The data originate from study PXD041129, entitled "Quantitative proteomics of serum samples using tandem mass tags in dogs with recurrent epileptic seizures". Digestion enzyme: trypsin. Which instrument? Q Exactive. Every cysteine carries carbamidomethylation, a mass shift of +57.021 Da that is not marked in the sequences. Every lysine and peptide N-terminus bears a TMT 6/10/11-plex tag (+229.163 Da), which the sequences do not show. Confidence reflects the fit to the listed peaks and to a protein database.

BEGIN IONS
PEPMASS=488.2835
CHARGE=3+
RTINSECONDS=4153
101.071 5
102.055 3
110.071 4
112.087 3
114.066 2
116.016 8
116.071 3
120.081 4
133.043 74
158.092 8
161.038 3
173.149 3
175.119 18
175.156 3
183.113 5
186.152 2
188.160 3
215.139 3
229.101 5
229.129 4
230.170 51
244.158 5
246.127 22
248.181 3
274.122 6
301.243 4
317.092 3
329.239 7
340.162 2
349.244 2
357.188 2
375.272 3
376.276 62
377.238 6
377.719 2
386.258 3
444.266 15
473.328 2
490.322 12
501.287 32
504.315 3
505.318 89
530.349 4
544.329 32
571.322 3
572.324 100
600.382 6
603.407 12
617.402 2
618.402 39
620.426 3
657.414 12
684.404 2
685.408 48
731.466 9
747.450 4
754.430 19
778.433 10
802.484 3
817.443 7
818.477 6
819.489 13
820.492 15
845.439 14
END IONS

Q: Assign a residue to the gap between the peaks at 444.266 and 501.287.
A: Between the peaks lies a gap of 57.021, matching glycine (G), for which the residue mass is 57.021.

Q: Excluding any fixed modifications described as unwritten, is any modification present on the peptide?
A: No, none.

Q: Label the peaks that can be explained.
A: {"y1 +K": 376.276, "y2 +E": 505.318, "y3 +I": 618.402, "y4 +C": 778.433, "b1 +V": 329.239, "b2 +D": 444.266, "b3 +G": 501.287, "b4 +A": 572.324, "b5 +L": 685.408, "b6 +C": 845.439, "y2-18^2": 244.158, "a1": 301.243, "a4": 544.329, "a5": 657.414, "a6": 817.443, "internal LC-28": 246.127, "internal LC": 274.122, "imm(E)": 102.055, "imm(C(cam))": 133.043, "whole tag": 230.170}

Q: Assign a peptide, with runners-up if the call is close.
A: VDGALCIEK [firm, 99%]